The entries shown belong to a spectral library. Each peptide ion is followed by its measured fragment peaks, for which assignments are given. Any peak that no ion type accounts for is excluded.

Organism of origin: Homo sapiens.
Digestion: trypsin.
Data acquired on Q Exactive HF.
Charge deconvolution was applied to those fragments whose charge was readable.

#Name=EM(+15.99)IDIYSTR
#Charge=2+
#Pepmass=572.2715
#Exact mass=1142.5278
102.055   0.10 a1
136.076   0.21 Y immonium
175.119   0.24 y1
213.087   0.19 b2-CH4SO
259.074   0.90 b2-H2O
277.085   0.17 b2
363.198   0.27 y3
372.159   0.13 b3-H2O
487.185   0.33 b4-H2O
508.251   0.08 y4-H2O
526.262   0.91 y4
639.346   0.57 y5
754.372   1.00 y6
867.456   0.87 y7
Confidence: very high